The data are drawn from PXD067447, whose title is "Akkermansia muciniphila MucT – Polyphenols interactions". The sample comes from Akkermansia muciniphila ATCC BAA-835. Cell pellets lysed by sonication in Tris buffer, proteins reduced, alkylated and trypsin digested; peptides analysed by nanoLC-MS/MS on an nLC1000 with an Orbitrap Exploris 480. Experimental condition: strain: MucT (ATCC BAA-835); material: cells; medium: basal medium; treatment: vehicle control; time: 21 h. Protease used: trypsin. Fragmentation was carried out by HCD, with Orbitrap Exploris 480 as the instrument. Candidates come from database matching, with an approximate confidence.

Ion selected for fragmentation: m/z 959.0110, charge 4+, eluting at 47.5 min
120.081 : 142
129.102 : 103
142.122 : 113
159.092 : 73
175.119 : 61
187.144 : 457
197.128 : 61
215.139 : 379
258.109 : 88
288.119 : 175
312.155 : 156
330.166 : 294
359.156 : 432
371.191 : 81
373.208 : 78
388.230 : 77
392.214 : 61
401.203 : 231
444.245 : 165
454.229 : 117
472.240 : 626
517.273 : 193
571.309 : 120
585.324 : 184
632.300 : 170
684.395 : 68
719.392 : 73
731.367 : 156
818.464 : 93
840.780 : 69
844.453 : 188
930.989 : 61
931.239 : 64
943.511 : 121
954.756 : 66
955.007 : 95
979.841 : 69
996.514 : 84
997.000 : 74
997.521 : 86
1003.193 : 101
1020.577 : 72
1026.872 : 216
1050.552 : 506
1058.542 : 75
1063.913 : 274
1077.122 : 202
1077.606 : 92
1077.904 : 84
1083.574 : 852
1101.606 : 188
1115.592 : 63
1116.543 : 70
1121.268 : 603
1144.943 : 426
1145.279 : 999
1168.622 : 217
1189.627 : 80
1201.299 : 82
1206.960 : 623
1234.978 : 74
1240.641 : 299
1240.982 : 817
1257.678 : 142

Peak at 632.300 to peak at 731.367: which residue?
Gap: 99.067 | Match: valine (V) | Residue mass: 99.068

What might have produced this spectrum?
ITDAAIVAAATLSDRYISDRFLPDKAVDLVDEAAAR, firm, 99%

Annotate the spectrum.
y32^3 M+1 (1145.28), y30^3 (1083.57), y35^3 M+1 (1240.98), b5 (472.24), y34^3 (1206.96), y31^3 (1121.27), y29^3 (1050.55), a2 (187.14), int TDAA (359.16), y32^3 (1144.94), b2 (215.14), y35^3 (1240.64), b3 (330.17), b4 (401.20), y33^3 (1168.62), y28^3 (1026.87), y5 (517.27), y8 (844.45), b6 (585.32), int TDA (288.12), y6 (632.30), a5 (444.25), b3-H2O (312.16), y7 (731.37), immonium F (120.08), y12 (1257.68), y17^2 (943.51), b5-H2O (454.23), y27^3 (1003.19), precursor-NH3^4 M+1 (955.01), int DAA (258.11), int DAAI (371.19), a4 (373.21), y4 (388.23), y10 (1058.54), y22^3 (840.78), b7 (684.40), precursor-NH3^4 (954.76), b2-H2O (197.13), y1 (175.12)